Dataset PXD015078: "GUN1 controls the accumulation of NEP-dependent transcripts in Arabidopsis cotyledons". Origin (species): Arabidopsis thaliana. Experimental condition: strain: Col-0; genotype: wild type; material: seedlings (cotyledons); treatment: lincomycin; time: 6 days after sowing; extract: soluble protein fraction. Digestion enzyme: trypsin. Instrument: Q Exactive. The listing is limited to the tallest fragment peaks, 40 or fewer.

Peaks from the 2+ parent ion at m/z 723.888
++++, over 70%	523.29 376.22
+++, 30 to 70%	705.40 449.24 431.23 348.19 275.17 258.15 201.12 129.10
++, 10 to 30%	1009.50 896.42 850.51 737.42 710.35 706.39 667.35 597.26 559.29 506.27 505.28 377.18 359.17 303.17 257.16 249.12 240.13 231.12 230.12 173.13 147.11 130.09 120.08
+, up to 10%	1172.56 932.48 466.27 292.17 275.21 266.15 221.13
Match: IGSDSHIGEIYKK [99%]
Chemical formula: C64H103N17O21 | Calculated mass: 1445.7514 Da | Intensity explained: 25% | Cleavages seen: 8 of 12 | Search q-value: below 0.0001
Fragment matches:
147.11 y1 +K
275.21 y2 +K
737.42 y6
850.51 y7 +I
667.35 y12(2+)
258.15 b3 +IGS
597.26 b6 +DSH
710.35 b7 +I
896.42 b9 +GE
1009.50 b10 +I
1172.56 b11 +Y
129.10 y1-H2O
130.09 y1-NH3
240.13 b3-H2O